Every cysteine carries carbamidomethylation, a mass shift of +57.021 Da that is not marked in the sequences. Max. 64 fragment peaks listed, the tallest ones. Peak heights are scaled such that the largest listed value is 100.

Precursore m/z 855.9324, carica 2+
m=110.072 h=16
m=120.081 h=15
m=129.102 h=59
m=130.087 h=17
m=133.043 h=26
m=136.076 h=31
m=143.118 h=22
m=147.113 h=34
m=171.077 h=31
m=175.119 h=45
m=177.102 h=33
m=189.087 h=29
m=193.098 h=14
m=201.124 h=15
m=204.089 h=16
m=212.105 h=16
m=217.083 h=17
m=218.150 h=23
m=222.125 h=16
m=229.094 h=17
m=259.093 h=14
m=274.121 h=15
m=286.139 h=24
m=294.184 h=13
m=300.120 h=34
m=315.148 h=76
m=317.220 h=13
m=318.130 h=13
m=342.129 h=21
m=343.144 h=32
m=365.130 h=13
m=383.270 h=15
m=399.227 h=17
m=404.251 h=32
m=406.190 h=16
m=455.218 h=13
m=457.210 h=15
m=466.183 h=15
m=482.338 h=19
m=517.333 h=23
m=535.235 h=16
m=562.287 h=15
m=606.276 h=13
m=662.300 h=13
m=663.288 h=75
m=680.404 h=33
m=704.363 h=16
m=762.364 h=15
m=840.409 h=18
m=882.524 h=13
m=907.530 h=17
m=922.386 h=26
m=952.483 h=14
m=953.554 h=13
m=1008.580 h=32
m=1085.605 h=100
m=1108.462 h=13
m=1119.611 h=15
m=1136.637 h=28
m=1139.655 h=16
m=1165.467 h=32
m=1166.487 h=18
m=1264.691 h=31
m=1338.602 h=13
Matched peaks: 147.113 is y1 | 218.150 is y2 | 317.220 is y3 | 404.251 is y4 | 517.333 is y5 | 680.404 is y6 | 907.530 is y8 | 1008.580 is y9 | 1136.637 is y10 | 1264.691 is y12 | 189.087 is b2 | 318.130 is b3 | 129.102 is y1-H2O | 130.087 is y1-NH3 | 201.124 is y2-NH3 | 1119.611 is y10-NH3 | 171.077 is b2-H2O | 300.120 is b3-H2O | 136.076 is immonium Y
Best match: TSEEGAQTNIYLSVAK - 0.99
Mods: none | Calculated mass: 1709.8472 Da | Precursor error: +1.8 ppm | Bonds covered: 12 of 15 | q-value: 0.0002 | From protein: Uncharacterized protein (GEV33_008517, A0A8J6HH50) | Residues: 605-620 | Organism: Tenebrio molitor | Neutral mass: 1709.850 Da | Order taken from the database: T1-S2, G5-A6, N9-I10

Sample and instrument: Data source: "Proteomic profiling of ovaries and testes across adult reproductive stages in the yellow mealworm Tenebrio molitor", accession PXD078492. Taxon: Tenebrio molitor. The study profiles the proteomes of adult yellow mealworm gonads to follow reproductive ageing. Ovaries and testes were taken from one eclosion cohort at 1, 20 and 50 days after eclosion: newly emerged adults, peak oviposition and post-peak. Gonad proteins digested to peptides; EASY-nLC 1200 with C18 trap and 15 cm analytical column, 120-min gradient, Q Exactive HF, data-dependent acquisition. The digest was prepared with trypsin. Fragmentation: HCD; instrument: Q Exactive HF.